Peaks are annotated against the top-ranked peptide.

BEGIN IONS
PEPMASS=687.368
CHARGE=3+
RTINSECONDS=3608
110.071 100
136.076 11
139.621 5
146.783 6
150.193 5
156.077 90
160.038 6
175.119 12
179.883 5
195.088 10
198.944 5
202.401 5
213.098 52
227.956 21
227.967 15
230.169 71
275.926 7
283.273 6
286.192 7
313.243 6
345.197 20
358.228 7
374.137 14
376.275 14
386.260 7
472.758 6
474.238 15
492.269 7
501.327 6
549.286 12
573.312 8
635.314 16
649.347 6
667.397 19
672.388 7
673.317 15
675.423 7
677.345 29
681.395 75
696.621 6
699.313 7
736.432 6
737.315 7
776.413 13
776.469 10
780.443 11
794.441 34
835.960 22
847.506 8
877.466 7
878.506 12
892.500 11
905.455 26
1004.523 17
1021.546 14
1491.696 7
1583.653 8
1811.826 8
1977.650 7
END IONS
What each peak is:
156.077 y1
213.098 y2
699.313 y6
345.197 b1
492.269 b2
549.286 b3
677.345 b4
776.413 b5
905.455 b6
1004.523 b7
681.395 b8(2+)
794.441 b10(2+)
195.088 y2-H2O
635.314 y6-CH4SO
672.388 b8-H2O(2+)
649.347 a4
877.466 a6
374.137 int(PEM[Oxidation])
110.071 imm H
230.169 intact tag
Call: [TMT6plex]-DFGQVEVK[TMT6plex]PEM[Oxidation]IGH, 0.98
Modifications: a TMT 6/10/11-plex tag on the N-terminus, a TMT 6/10/11-plex tag on K8 and oxidation on M11; Chemical formula: C86[13C]8H148N20[15N]2O27S; Calculated monoisotopic mass: 2059.0814 Da; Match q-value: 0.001; Protein match: 40S ribosomal protein S15 (RpS15, Q7JZW2); Protein positions: 104-117; Protein's organism: Drosophila melanogaster; Neutral mass: 2059.082 Da; Termini: one end was not made by the enzyme

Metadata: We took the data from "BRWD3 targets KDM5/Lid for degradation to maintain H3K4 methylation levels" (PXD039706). Species of origin: Drosophila melanogaster. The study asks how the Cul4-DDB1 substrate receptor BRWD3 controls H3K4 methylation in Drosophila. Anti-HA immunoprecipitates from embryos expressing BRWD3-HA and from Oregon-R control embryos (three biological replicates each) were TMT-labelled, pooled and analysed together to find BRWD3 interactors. Sample conditions: material: embryos; time: 18-24 h after egg laying; extract: anti-HA immunoprecipitation; mixed conditions: BRWD3-HA IP and Oregon-R control IP, 3 replicates each. Enzymatic digestion was performed using trypsin. Fragmentation by HCD; spectra measured on Orbitrap Fusion.